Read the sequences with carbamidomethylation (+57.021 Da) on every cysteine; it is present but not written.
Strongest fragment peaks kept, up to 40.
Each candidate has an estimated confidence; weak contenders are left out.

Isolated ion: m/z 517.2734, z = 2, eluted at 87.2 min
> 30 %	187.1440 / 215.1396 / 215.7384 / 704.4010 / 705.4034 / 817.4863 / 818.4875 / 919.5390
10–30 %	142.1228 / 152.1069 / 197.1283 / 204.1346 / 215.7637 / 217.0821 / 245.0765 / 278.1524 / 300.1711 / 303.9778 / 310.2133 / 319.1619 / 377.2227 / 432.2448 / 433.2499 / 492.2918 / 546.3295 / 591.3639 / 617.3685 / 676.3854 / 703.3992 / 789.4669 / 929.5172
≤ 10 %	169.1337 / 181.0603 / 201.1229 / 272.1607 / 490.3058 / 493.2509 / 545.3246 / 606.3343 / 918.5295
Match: DELWLVMK
Conf.: high
Close rivals: nothing close
Chemical formula: C48H76N10O13S
Calculated mass: 1032.5314 Da
Bond coverage: 5 of 7
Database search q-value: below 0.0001
Neutral mass: 1032.532 Da
Stretches of unproven order: D1-E2, M7-K8
Annotation: 278.1524 y2, 377.2227 y3, 490.3058 y4, 676.3854 y5, 789.4669 y6, 245.0765 b2, 217.0821 a2

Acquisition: Sample origin: Bos taurus. Digestion enzyme: trypsin. The spectra come from Q Exactive, and fragmentation was by HCD.